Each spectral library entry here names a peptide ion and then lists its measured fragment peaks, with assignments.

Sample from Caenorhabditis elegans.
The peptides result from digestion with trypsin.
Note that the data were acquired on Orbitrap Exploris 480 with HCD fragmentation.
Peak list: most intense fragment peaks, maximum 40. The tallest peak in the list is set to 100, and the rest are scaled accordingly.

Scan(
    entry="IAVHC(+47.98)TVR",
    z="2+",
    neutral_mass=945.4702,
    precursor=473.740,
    ions=[(129.102, 5), (136.075, 22), (147.112, 4), (157.133, 10, "a2"), (158.091, 3, "y1-NH3"), (175.118, 100, "y1"), (185.127, 11, "b2"), (230.080, 10), (274.186, 22, "y2"), (286.149, 4), (335.097, 5), (341.192, 3), (375.233, 19, "y3"), (380.118, 3), (381.678, 3, "y6^2+"), (393.259, 3, "a4"), (417.199, 6, "y7^2+"), (421.253, 6, "b4"), (423.748, 3), (442.219, 5), (448.181, 3), (454.275, 3), (461.177, 3), (464.292, 4), (465.220, 3), (489.172, 3, "internal VHC(+47.98)T"), (526.228, 9, "y4"), (560.223, 3), (572.245, 3, "b5"), (573.308, 3), (591.324, 6), (637.327, 9), (655.284, 7, "b6-H2O"), (663.284, 9, "y5"), (673.290, 7, "b6"), (720.361, 3), (744.360, 3), (762.353, 5, "y6"), (784.367, 7), (833.388, 8, "y7")]
)
Confidence in the match: fairly high

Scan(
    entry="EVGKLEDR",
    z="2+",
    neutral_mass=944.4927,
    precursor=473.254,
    ions=[(120.080, 4), (129.102, 50), (130.086, 3), (136.075, 3), (147.112, 5), (156.101, 3), (158.091, 2, "y1-NH3"), (159.091, 2), (169.096, 2), (175.118, 32, "y1"), (183.112, 28), (186.123, 45, "internal GK"), (187.143, 2), (201.122, 72, "a2"), (211.107, 11, "b2-H2O"), (229.117, 9, "b2"), (272.171, 29), (273.119, 3, "y2-NH3"), (290.144, 22, "y2"), (322.172, 3, "y5-NH3^2+"), (330.686, 7, "y5^2+"), (359.197, 30, "y6^2+"), (396.222, 2, "b4-H2O"), (408.730, 19, "y7^2+"), (413.722, 2), (419.186, 26, "y3"), (455.243, 4), (455.735, 7), (464.246, 100, "precursor-H2O^2+"), (491.296, 4), (509.305, 9, "b5-H2O"), (527.318, 2, "b5"), (532.270, 72, "y4"), (638.352, 2, "b6-H2O"), (660.365, 10, "y5"), (700.366, 4, "y6-NH3"), (717.386, 87, "y6"), (753.375, 3, "b7-H2O"), (771.378, 3, "b7"), (816.454, 2, "y7")]
)
Confidence in the match: high

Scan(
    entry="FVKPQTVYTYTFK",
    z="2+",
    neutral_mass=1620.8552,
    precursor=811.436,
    ions=[(120.080, 9, "imm(F)"), (129.101, 100, "y1-H2O"), (136.075, 3, "imm(Y)"), (142.473, 2), (147.112, 7, "y1"), (219.149, 16, "a2"), (226.117, 5, "internal PQ"), (228.171, 3, "internal VK"), (247.143, 6, "b2"), (294.181, 5, "y2"), (327.163, 3, "internal PQT"), (395.227, 5, "y3"), (426.230, 3), (459.165, 2), (558.289, 3, "y4"), (624.312, 7, "y10^2+"), (659.327, 4), (672.338, 3), (679.362, 5, "y11-H2O^2+"), (688.366, 20, "y11^2+"), (822.402, 4, "y6"), (921.471, 3, "y7"), (1022.525, 5, "y8"), (1023.503, 3), (1229.603, 4, "y10-H2O"), (1247.625, 52, "y10"), (1247.980, 4), (1375.736, 3, "y11"), (1649.261, 3)]
)
Confidence in the match: high